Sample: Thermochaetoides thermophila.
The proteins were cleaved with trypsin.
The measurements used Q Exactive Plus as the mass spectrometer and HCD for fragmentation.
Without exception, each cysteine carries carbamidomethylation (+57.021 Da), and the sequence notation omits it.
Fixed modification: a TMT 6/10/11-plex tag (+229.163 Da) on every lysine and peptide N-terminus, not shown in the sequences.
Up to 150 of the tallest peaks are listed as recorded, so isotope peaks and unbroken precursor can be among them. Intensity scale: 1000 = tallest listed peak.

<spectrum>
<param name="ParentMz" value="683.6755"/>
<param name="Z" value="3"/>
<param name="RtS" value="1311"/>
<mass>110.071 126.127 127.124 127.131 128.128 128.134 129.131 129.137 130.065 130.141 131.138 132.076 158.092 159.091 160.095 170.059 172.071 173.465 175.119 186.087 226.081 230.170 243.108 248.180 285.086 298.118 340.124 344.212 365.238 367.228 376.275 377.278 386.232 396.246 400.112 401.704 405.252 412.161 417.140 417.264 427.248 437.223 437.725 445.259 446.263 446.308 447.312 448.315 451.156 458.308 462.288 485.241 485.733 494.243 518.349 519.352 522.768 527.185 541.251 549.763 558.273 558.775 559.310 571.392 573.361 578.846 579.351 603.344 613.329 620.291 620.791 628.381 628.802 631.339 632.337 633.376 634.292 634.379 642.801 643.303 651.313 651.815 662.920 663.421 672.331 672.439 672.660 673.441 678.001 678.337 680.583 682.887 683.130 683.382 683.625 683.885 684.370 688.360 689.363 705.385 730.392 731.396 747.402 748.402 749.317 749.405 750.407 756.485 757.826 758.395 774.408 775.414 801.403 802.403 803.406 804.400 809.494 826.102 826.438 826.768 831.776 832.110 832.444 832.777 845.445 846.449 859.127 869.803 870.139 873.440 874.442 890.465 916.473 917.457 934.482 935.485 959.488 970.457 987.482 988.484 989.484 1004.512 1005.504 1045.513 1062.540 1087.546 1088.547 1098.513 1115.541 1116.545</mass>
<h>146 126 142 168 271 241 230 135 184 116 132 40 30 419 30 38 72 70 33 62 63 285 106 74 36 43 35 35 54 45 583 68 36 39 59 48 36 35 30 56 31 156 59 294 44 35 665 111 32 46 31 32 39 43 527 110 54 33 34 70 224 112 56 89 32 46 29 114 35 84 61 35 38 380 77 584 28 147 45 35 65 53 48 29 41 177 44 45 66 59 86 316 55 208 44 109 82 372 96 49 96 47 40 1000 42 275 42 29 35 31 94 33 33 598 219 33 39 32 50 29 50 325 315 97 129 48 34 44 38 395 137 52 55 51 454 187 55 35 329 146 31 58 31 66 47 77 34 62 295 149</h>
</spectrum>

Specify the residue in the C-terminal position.
K, that is, lysine.

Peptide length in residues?
15 residues long.

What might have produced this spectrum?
{"GGTWGNANQWDDAAK": "99%"}

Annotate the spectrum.
748.402 -> y5+, 447.312 -> y2+, 802.403 -> b6+, 633.376 -> y4+, 376.275 -> y1+, 518.349 -> y3+, 934.482 -> y6+, 159.091 -> imm. W, 873.440 -> b7+, 631.339 -> b4+, 688.360 -> b5+, 987.482 -> b8+, 1115.541 -> b9+, 445.259 -> b3+, 230.170 -> tag ion, 749.405 -> y5+ iso1, 128.128 -> reporter, 128.134 -> reporter, 129.131 -> reporter, 803.406 -> b6+ iso1, 935.485 -> y6+ iso1, 127.131 -> reporter, 1116.545 -> b9+ iso1, 634.379 -> y4+ iso1, 988.484 -> b8+ iso1, 127.124 -> reporter, 874.442 -> b7+ iso1, 129.137 -> reporter, 131.138 -> reporter, 845.445 -> a7+, 126.127 -> reporter, 130.141 -> reporter, 603.344 -> a4+, 448.315 -> y2+ iso1, 519.352 -> y3+ iso1, 243.108 -> internal-NQ, 689.363 -> b5+ iso1, 730.392 -> y5-H2O+, 774.408 -> a6+, 1087.546 -> a9+, 632.337 -> b4+ iso1, 172.071 -> internal-GN, 377.278 -> y1+ iso1, 678.001 -> p-NH3+++, 1045.513 -> y7-NH3+, 1098.513 -> b9-NH3+, 186.087 -> internal-NA, 678.337 -> p-NH3+++ iso1, 417.264 -> a3+, 959.488 -> a8+, 916.473 -> y6-H2O+, 522.768 -> y7-H2O++, 917.457 -> y6-NH3+, 846.449 -> a7+ iso1, 731.396 -> y5-H2O+ iso1, 1062.540 -> y7+, 446.263 -> b3+ iso1, 750.407 -> y5+ iso2, 672.331 -> y10-H2O++, 344.212 -> b2+, 613.329 -> b4-H2O+, 970.457 -> b8-NH3+, 1088.547 -> a9+ iso1, 775.414 -> a6+ iso1, 989.484 -> b8+ iso2, 427.248 -> b3-H2O+, 160.095 -> imm. W iso1, 158.092 -> internal-NA-CO, 417.140 -> internal-WDD

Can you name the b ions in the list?
b2, b3, b4, b5, b6, b7, b8 and b9.

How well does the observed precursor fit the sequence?
Since the calculated m/z is 683.6779, the error works out to -3.5 ppm.

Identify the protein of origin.
N-acetylmuramoyl-L-alanine amidase (CTHT_0004320, G0RZV3, Chaetomium thermophilum), residues 154 to 168.

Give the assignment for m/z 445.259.
Peak m/z 445.259 -> b3+: the first 3 residues (GGT), charge 1+.